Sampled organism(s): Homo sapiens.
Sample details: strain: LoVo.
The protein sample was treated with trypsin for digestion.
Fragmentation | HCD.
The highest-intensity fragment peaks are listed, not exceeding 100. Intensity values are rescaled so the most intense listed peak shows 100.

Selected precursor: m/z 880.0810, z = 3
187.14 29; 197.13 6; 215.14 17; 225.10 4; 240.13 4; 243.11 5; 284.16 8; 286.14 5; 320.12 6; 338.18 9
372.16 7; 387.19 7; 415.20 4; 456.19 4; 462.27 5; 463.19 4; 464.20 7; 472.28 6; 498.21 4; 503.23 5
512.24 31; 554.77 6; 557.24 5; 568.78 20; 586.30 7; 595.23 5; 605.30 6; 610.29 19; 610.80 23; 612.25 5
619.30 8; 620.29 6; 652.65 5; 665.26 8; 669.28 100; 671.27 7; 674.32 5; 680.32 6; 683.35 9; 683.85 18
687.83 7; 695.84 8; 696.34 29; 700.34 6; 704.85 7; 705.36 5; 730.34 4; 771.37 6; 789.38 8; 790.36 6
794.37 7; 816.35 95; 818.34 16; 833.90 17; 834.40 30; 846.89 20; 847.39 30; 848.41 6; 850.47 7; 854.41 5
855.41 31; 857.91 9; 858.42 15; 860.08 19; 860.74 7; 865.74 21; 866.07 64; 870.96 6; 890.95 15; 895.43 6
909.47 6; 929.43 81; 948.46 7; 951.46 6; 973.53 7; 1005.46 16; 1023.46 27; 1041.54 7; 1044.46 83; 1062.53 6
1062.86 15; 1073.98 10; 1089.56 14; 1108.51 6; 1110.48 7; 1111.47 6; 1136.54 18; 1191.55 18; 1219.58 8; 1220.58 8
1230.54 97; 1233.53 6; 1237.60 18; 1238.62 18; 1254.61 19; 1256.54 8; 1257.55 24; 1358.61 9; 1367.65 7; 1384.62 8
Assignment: LTSFHNAHDLTK(carb)WDLFGNC(cam)YR (99%)
Elemental formula: C118H168N34O34S
Precursor mass error: +1.1 ppm
Share of listed intensity explained: 59%
Protein's organism: Homo sapiens
Neutral mass: 2637.221 Da
Residues whose order the peaks leave open: L1-T2, S3-H5, H8-D9, Y20-R21
What each peak is: y5 669.28, y9 1230.54, y6 816.35, y8 1044.46, y7 929.43, b9^2+ 512.24, b14^2+ 855.41, b14-17^2+ isotope 847.39, b12-17^2+ 696.34, a2 187.14, b9 1023.46, b11-17^2+ 610.80, b10^2+ 568.78, b14-17^2+ 846.89, b11-18^2+ 610.29, b11 1237.60, b10 1136.54, b2 215.14, b9-18 1005.46, y2 338.18, b13-17^2+ 789.38, y10-17 1384.62, b11^2+ 619.30, b12-18^2+ 695.84, b3-18 284.16, b11-17 1220.58, b11-18 1219.58, b12^2+ 704.85, b5 586.30, b6 700.34, b2-18 197.13, b7 771.37, y4 612.25, y4-17 595.23, b9-18^2+ 503.23, internal WDL 415.20, y3 498.21